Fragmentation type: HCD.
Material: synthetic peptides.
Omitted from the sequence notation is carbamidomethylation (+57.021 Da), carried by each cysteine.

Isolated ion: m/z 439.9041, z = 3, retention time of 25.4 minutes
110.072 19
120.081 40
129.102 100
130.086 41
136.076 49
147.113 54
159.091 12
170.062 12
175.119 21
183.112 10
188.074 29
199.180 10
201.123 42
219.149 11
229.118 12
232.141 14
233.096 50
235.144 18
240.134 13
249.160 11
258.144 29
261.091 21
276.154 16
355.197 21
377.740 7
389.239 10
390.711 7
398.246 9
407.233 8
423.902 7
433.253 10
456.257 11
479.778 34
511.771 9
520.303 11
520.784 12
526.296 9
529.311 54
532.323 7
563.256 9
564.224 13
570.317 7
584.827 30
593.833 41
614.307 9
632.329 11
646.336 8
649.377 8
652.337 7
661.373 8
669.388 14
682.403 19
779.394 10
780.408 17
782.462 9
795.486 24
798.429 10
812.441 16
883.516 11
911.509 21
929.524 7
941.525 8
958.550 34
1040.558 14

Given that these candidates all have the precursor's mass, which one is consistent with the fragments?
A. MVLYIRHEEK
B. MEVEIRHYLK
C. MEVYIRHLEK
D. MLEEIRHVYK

Option C: MEVYIRHLEK.

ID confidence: 99%
Matched peaks: 110.072 [immonium H] | 129.102 [y1-H2O] | 130.086 [y1-NH3] | 136.076 [immonium Y] | 147.113 [y1] | 201.123 [int(EV-CO)] | 229.118 [int(EV)] | 233.096 [a2] | 258.144 [y2-H2O] | 261.091 [b2] | 276.154 [y2] | 389.239 [y3] | 398.246 [y6++] | 433.253 [int(YIR)] | 479.778 [y7++] | 520.303 [y8-H2O++] | 526.296 [y4] | 529.311 [y8++] | 532.323 [int(VYIR)] | 570.317 [int(YIRH)] | 584.827 [y9-H2O++] | 593.833 [y9++] | 682.403 [y5] | 795.486 [y6] | 941.525 [y7-NH3] | 958.550 [y7]